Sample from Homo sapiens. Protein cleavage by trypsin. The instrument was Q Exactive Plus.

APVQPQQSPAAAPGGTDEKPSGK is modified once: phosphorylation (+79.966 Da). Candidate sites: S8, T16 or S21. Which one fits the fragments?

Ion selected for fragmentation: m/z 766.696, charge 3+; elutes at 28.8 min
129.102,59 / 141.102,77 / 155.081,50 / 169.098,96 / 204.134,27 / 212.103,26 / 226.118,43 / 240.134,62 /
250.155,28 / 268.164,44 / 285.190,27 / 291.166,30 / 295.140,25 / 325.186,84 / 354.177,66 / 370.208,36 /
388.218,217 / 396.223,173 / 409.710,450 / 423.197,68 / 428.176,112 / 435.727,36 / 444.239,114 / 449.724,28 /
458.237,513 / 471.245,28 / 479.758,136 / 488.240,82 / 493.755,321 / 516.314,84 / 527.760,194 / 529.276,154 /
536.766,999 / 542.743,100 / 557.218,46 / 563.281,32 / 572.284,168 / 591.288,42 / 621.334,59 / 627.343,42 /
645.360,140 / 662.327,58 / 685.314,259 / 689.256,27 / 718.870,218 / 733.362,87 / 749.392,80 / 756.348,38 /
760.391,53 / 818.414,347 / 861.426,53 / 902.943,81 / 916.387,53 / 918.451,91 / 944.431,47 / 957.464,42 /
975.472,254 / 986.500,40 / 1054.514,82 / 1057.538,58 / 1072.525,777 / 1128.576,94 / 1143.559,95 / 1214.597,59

The modification is on S8: APVQPQQS(ph)PAAAPGGTDEKPSGK. The fragment evidence, y11 2+ at 536.766, y10 at 975.472 and y11 at 1072.525, agrees with S8 but not with T16. Supporting ion data: y11 2+ at 536.766, y10 at 975.472 and y11 at 1072.525. Fit: S8, not S21.

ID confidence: near certain, 98%
Interpreted peaks: {"y1-H2O": 129.102, "a2": 141.102, "PG internal": 155.081, "b2": 169.098, "y2": 204.134, "PGG internal": 212.103, "QP internal": 226.118, "PAA internal": 240.134, "b3-H2O": 250.155, "b3": 268.164, "y3": 291.166, "PVQ internal": 325.186, "QPQ internal": 354.177, "y4-H2O": 370.208, "y4": 388.218, "b4": 396.223, "PGGTD internal": 428.176, "y10 2+": 488.240, "y5": 516.314, "y11-H2O 2+": 527.760, "y11 2+": 536.766, "PGGTDE internal": 557.218, "y12-H2O 2+": 563.281, "y12 2+": 572.284, "b6": 621.334, "y6-H2O": 627.343, "y6": 645.360, "b7": 749.392, "b8-H3PO4": 818.414, "y8": 861.426, "y19-H3PO4 2+": 902.943, "b8": 916.387, "y9": 918.451, "y10-H2O": 957.464, "y10": 975.472, "b10-H3PO4": 986.500, "y11-H2O": 1054.514, "b11-H3PO4": 1057.538, "y11": 1072.525, "b12-H3PO4": 1128.576, "y12": 1143.559, "y13": 1214.597}